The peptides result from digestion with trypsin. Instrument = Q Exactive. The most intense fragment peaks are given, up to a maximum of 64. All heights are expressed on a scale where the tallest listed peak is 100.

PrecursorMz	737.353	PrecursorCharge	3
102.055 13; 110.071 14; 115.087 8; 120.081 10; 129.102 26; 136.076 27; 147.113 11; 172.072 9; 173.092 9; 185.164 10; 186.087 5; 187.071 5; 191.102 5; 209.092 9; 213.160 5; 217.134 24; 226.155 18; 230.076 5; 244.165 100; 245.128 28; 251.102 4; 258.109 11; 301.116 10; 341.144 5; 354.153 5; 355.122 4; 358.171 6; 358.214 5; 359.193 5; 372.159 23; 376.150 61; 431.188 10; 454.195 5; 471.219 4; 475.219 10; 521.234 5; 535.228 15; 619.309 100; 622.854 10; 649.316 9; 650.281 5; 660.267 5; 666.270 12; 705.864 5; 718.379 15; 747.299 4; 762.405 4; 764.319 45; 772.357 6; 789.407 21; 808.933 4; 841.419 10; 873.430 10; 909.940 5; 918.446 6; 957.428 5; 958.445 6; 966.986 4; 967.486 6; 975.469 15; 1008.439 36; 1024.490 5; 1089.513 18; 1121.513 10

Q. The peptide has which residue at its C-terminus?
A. K, that is, lysine.

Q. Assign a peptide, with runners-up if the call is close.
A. NKDYGGEPFINGEAVPYDPK, 99%

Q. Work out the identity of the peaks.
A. 102.055 immonium E, 120.081 immonium F, 129.102 y1-18, 136.076 immonium Y, 147.113 y1, 172.072 NG internal, 187.071 GE internal, 217.134 PF-28 internal, 226.155 y2-18, 244.165 y2, 245.128 PF internal, 258.109 GEA internal, 341.144 b3-17, 358.171 b3, 358.214 PFI internal, 359.193 y3, 376.150 PYD internal, 431.188 b8^2+, 475.219 VPYD internal, 521.234 b4, 619.309 y5, 718.379 y6, 747.299 b7-17, 764.319 b7, 789.407 y7, 918.446 y8, 958.445 y9-17, 975.469 y9, 1008.439 b9, 1089.513 y10, 1121.513 b10

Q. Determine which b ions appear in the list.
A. b3, b4, b7, b8, b9 and b10.

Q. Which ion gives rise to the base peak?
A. That's y5 at m/z 619.309, in other words the last 5 residues (PYDPK), charge 1+.

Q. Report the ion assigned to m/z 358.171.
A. The identity of the m/z 358.171 peak is b3: the first 3 residues (NKD), charge 1+.

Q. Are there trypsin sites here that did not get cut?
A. 1 found, after K2.